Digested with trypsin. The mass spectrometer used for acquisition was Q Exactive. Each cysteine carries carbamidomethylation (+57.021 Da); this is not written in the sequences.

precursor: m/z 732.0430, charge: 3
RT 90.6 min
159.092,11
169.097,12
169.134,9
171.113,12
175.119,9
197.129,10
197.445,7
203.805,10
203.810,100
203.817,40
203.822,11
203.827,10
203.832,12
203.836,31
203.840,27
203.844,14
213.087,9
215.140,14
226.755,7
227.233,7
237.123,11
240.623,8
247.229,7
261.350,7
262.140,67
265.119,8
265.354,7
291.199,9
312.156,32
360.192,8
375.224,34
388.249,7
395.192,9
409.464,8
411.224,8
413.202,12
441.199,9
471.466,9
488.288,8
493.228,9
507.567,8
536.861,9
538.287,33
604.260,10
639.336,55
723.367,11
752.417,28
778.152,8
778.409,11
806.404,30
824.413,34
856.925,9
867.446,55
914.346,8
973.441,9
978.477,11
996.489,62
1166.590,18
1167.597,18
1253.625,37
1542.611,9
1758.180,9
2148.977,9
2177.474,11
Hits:
  VPDVTQTTVSGLEDLTYIDK - 0.99
Modified residues: none
Theoretical neutral mass: 2193.1053 Da
Precursor error: +0.9 ppm
Share of listed intensity explained: 52%
Bonds covered: 12 of 19
Neutral mass: 2193.107 Da
Stretches of unproven order: V1-P2, T5-V9, G11-L12, D19-K20
Peak identities: y2 at 262.140, y3 at 375.224, y4 at 538.287, y5 at 639.336, y6 at 752.417, y7 at 867.446, y8 at 996.489, y10 at 1166.590, y11 at 1253.625, b2 at 197.129, b3 at 312.156, b4 at 411.224, y8-H2O at 978.477, b7-H2O at 723.367, b8-H2O at 824.413, a2 at 169.134, internal GL at 171.113, internal PD at 213.087, internal LT at 215.140, internal TY-CO at 237.123, internal TY at 265.119, internal PDVT at 413.202, internal DLTY at 493.228, y10 M+1 at 1167.597